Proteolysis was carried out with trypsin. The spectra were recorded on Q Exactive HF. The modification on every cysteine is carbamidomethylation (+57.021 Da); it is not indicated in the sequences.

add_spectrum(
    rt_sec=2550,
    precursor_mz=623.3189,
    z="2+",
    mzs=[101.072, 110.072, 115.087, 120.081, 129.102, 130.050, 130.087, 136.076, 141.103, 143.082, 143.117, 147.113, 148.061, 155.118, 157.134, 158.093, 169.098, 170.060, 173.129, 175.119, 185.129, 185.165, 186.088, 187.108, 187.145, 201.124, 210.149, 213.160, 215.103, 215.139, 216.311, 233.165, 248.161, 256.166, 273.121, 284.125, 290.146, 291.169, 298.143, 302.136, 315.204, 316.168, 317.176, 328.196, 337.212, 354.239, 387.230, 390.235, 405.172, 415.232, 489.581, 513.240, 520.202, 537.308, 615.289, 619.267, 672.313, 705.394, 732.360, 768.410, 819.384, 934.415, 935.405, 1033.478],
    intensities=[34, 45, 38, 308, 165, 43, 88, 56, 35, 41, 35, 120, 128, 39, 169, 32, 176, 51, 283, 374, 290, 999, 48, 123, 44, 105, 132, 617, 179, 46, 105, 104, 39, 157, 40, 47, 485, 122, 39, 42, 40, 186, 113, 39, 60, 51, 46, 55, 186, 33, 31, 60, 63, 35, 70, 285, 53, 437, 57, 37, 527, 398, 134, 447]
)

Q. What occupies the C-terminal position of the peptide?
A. R, that is, arginine.

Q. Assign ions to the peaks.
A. y1-NH3+ (158.09), int. SL-CO (173.13), y1+ (175.12), a2+ (185.17), int. VD-CO (187.11), int. SL (201.12), b2+ (213.16), int. VD (215.10), y2-NH3+ (273.12), int. VDS-H2O (284.13), y2+ (290.15), int. VDS (302.14), y3+ (405.17), y4+ (520.20), y5+ (619.27), y6+ (732.36), y7+ (819.38), y8+ (934.42), y9+ (1033.48)

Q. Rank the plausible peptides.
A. VLVDSLVDDDR (prob. 0.99)

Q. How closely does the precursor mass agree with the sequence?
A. The m/z should be 623.3197 in theory, so the error is -1.3 ppm.